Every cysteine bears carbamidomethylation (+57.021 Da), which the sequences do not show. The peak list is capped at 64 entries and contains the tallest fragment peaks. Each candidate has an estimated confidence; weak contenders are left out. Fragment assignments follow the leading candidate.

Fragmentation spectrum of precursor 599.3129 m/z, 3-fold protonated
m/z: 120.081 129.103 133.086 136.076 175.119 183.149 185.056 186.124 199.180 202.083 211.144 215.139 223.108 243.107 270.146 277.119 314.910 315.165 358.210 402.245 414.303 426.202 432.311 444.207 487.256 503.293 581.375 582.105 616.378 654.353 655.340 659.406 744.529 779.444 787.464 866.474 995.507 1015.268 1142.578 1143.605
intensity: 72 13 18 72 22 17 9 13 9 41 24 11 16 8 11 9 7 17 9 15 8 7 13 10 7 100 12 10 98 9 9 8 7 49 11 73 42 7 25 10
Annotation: 175.12 [y1], 402.25 [y3], 503.29 [y4], 616.38 [y5], 779.44 [y6], 866.47 [y7], 995.51 [y8], 1142.58 [y9], 202.08 [b2], 315.17 [b3], 444.21 [b4], 654.35 [b6], 185.06 [b2-NH3], 426.20 [b4-H2O], 183.15 [int. PL-CO], 211.14 [int. PL], 215.14 [int. IT], 277.12 [int. FE], 358.21 [int. PLF], 487.26 [int. EPLF], 120.08 [Imm-F], 136.08 [Imm-Y]
Putative IDs:
1. SNLEPLFESYITNLR, probability 99%
Elemental formula: C81H126N20O26
Matched intensity: 80%
Backbone bonds with an ion: 11 of 14
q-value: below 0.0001
From protein: Keratin, type II cuticular Hb4 (KRT84, Q9NSB2)
Taxon: Homo sapiens
Order not fixed by the main ion series: S1-N2, P5-L6, N13-L14

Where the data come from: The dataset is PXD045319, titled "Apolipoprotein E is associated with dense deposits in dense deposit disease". Biological source: Homo sapiens. Sample conditions: material: laser-microdissected glomeruli (FFPE kidney biopsy). Proteolysis was carried out with trypsin.